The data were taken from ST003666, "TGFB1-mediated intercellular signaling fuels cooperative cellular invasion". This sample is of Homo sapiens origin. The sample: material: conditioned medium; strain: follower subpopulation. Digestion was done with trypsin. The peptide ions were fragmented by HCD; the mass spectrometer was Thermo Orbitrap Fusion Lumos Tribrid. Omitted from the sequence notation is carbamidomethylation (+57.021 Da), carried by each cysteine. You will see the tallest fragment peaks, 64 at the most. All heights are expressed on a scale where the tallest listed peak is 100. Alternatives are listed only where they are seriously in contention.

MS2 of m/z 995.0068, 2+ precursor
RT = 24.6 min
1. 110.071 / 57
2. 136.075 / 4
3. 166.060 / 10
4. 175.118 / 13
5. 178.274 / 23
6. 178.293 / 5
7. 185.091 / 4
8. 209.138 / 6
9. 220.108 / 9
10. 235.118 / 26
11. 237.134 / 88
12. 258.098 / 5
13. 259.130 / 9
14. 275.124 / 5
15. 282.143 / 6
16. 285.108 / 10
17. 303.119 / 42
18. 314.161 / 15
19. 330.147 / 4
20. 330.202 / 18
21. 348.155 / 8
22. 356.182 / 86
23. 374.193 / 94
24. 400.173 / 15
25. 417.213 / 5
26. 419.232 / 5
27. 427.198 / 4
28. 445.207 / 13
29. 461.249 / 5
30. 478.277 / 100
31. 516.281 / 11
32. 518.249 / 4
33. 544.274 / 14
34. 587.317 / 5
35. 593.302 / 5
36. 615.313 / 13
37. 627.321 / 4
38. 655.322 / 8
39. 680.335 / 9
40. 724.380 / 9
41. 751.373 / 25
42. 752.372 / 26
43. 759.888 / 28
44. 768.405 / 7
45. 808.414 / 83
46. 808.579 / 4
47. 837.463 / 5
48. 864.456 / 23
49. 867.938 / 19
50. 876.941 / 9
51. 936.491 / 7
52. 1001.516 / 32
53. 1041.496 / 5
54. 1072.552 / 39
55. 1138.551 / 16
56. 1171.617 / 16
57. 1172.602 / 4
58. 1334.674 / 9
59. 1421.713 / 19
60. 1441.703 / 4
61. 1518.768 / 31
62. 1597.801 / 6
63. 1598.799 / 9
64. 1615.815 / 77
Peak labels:
m/z 110.071: immonium H
m/z 136.075: immonium Y
m/z 175.118: y1
m/z 185.091: internal-PS
m/z 209.138: a2
m/z 235.118: internal-HP
m/z 237.134: b2
m/z 275.124: internal-HH
m/z 282.143: internal-PPS
m/z 348.155: internal-PSY
m/z 356.182: b3-H2O
m/z 374.193: b3
m/z 445.207: internal-PPSY
m/z 461.249: y4-NH3
m/z 478.277: y4
m/z 544.274: internal-PPSYV
m/z 593.302: y5
m/z 615.313: internal-PPSYVA
m/z 655.322: internal-PSYVAH
m/z 680.335: y6
m/z 751.373: y7
m/z 759.888: y14^2
m/z 808.414: y15^2
m/z 864.456: y8
m/z 867.938: y16-H2O^2
m/z 876.941: y16^2
m/z 1001.516: y9
m/z 1072.552: y10
m/z 1171.617: y11
m/z 1334.674: y12
m/z 1421.713: y13
m/z 1518.768: y14
m/z 1597.801: y15-H2O
m/z 1598.799: y15-NH3
m/z 1615.815: y15
Best candidate: VHHPPSYVAHLASDFGVR
Estimated confidence: 0.99
Modified residues: none
Molecular formula: C91H133N27O24
Calculated monoisotopic mass: 1988.0017 Da
Matched intensity: 77%
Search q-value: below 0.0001
From protein: Plasminogen activator inhibitor 1 (SERPINE1, P05121)
Residues: 24-41
Organism: Homo sapiens
Specificity: one end was not made by the enzyme